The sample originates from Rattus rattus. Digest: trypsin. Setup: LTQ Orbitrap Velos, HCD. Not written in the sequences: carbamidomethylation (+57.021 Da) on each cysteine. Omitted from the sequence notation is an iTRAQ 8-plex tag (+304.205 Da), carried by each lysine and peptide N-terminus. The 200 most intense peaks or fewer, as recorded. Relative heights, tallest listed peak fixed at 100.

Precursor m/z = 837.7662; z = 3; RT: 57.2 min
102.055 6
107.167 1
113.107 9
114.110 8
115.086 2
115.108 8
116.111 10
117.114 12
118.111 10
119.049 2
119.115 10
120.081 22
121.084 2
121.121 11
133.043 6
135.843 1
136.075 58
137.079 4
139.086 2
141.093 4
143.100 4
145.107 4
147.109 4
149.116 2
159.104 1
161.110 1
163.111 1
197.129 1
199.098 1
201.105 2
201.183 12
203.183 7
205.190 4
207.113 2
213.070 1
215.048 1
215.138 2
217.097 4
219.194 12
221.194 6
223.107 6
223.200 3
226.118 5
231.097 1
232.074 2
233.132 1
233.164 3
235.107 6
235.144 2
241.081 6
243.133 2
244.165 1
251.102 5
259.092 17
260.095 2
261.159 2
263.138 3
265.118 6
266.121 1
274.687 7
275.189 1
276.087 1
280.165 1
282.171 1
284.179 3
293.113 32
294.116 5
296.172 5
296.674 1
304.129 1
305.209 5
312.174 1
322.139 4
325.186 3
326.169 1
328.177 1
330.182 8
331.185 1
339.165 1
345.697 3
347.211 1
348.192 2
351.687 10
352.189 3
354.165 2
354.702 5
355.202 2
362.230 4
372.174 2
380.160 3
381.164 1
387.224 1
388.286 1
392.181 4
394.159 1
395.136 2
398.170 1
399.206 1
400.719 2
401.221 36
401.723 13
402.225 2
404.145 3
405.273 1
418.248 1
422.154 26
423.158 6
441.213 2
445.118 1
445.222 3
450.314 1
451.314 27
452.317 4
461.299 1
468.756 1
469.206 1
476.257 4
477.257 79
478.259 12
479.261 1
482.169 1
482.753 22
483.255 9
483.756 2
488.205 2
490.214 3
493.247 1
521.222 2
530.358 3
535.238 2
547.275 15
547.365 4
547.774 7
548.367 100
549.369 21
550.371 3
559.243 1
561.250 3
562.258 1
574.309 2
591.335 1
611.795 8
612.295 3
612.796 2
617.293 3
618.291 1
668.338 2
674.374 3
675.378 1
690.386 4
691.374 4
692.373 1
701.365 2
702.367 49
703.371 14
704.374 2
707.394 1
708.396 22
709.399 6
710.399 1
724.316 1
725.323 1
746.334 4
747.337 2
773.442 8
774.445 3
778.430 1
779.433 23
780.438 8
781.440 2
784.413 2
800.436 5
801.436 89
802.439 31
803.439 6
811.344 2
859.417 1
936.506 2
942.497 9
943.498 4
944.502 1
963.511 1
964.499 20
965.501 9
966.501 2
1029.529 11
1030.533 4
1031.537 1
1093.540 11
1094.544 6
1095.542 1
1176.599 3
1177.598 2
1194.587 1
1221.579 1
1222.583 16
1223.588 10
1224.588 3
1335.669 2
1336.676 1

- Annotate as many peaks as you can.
  m/z 102.055: E immonium
m/z 113.107: reporter
m/z 114.110: reporter
m/z 115.108: reporter
m/z 116.111: reporter
m/z 117.114: reporter
m/z 118.111: reporter
m/z 119.115: reporter
m/z 121.121: reporter
m/z 133.043: C(cam) immonium
m/z 136.075: Y immonium
m/z 137.079: Y immonium isotope
m/z 207.113: FS-CO internal
m/z 215.138: EL-CO internal
m/z 217.097: FS-H2O internal
m/z 223.107: SY-CO internal
m/z 226.118: PQ internal
m/z 231.097: EE-CO internal
m/z 232.074: AC internal
m/z 233.164: LF-CO internal
m/z 235.107: FS internal
m/z 235.144: VY-CO internal
m/z 241.081: EE-H2O internal
m/z 243.133: EL internal
m/z 251.102: SY internal
m/z 259.092: EE internal
m/z 260.095: EE internal isotope
m/z 261.159: LF internal
m/z 263.138: VY internal
m/z 265.118: YE-CO internal
m/z 266.121: YE-CO internal isotope
m/z 274.687: y2++
m/z 275.189: y2++ isotope
m/z 293.113: YE internal
m/z 294.116: YE internal isotope
m/z 304.129: SYA-H2O internal
m/z 305.209: tag ion
m/z 322.139: SYA internal
m/z 325.186: PQV internal
m/z 330.182: LFS-H2O internal
m/z 331.185: LFS-H2O internal isotope
m/z 348.192: LFS internal
m/z 354.165: EEL-H2O internal
m/z 354.702: y3++
m/z 355.202: y3++ isotope
m/z 362.230: b1
m/z 372.174: EEL internal
m/z 380.160: FSY-H2O internal
m/z 381.164: FSY-H2O internal isotope
m/z 392.181: VYE internal
m/z 395.136: YAC internal
m/z 398.170: FSY internal
m/z 404.145: YEE-H2O internal
m/z 422.154: YEE internal
m/z 423.158: YEE internal isotope
m/z 451.314: y1
m/z 452.317: y1 isotope
m/z 469.206: FSYA internal
m/z 477.257: b2
m/z 478.259: b2 isotope
m/z 479.261: b2 2nd isotope
m/z 482.169: SYAC internal
m/z 521.222: VYEE internal
m/z 530.358: y2-H2O
m/z 535.238: YEEL internal
m/z 548.367: y2
m/z 549.369: y2 isotope
m/z 550.371: y2 2nd isotope
m/z 574.309: b3
m/z 617.293: PQVYE internal
m/z 618.291: PQVYE internal isotope
m/z 674.374: a4
m/z 675.378: a4 isotope
m/z 690.386: y3-H2O
m/z 691.374: y3-NH3
m/z 692.373: y3-NH3 isotope
m/z 702.367: b4
m/z 703.371: b4 isotope
m/z 704.374: b4 2nd isotope
m/z 708.396: y3
m/z 709.399: y3 isotope
m/z 710.399: y3 2nd isotope
m/z 746.334: PQVYEE internal
m/z 747.337: PQVYEE internal isotope
m/z 773.442: a5
m/z 774.445: a5 isotope
m/z 779.433: y4
m/z 780.438: y4 isotope
m/z 781.440: y4 2nd isotope
m/z 784.413: b5-NH3
m/z 801.436: b5
m/z 802.439: b5 isotope
m/z 803.439: b5 2nd isotope
m/z 936.506: a6
m/z 942.497: y5
m/z 943.498: y5 isotope
m/z 944.502: y5 2nd isotope
m/z 964.499: b6
m/z 965.501: b6 isotope
m/z 966.501: b6 2nd isotope
m/z 1029.529: y6
m/z 1030.533: y6 isotope
m/z 1031.537: y6 2nd isotope
m/z 1093.540: b7
m/z 1094.544: b7 isotope
m/z 1095.542: b7 2nd isotope
m/z 1176.599: y7
m/z 1177.598: y7 isotope
m/z 1194.587: a8
m/z 1222.583: b8
m/z 1223.588: b8 isotope
m/z 1224.588: b8 2nd isotope
m/z 1335.669: b9
m/z 1336.676: b9 isotope

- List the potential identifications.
  #1 GDPQVYEELFSYACPK (strong)

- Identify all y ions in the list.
  y1, y2, y3, y4, y5, y6 and y7.

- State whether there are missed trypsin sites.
  No missed sites.

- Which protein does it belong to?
  Eukaryotic translation initiation factor 3 subunit L (Eif3l, A0A8I5ZLD0, Rattus norvegicus), residues 461 to 476.

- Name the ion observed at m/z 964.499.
  m/z 964.499 = b6; the first 6 residues (GDPQVY), charge 1+.